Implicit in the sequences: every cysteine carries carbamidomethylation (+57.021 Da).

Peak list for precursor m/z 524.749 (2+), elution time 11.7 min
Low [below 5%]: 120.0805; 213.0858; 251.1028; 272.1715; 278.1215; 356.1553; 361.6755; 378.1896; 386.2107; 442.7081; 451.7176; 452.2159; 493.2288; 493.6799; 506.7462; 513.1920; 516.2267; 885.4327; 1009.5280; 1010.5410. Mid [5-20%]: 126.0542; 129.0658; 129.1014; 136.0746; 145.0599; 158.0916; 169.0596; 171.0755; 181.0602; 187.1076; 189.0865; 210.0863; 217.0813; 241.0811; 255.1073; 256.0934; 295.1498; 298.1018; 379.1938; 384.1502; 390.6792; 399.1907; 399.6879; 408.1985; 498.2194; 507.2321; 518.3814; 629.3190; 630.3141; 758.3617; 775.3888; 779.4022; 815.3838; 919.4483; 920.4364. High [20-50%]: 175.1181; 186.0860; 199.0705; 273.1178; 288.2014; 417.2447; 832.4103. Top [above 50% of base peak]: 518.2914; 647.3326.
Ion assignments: {"y5": 647.33, "y4": 518.29, "y7": 832.41, "y2": 288.20, "internal SGQ": 273.12, "y1": 175.12, "internal GQ": 186.09, "y3": 417.24, "b2-H2O": 199.07, "y5-H2O": 629.32, "a2": 189.09, "y6-NH3": 758.36, "y6-H2O++": 379.19, "b4-H2O": 384.15, "y8": 919.45, "y7-NH3": 815.38, "y6": 775.39, "y7-NH3++": 408.20, "b2": 217.08, "internal SGQ-H2O": 255.11, "y5-NH3": 630.31, "b3-H2O": 256.09, "internal SG": 145.06, "y1-NH3": 158.09, "precursor-NH3++": 516.23, "b5-H2O": 513.19, "y8-NH3++ isotope": 452.22, "y8-NH3++": 451.72}
Possible identities:
  ESGQETELR	almost certain
Mods: none; Molecular formula: C41H69N13O19; Calculated monoisotopic mass: 1047.4833 Da; Matched intensity: 70%; Backbone bonds with an ion: 8 of 8; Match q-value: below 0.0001; Taxon: Caenorhabditis elegans; Observed mass: 1047.483 Da

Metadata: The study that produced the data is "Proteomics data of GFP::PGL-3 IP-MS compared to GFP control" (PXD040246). The sample was obtained from Caenorhabditis elegans. Protein digestion was performed with trypsin. Instrument used: Orbitrap Exploris 480. Fragmentation used: HCD.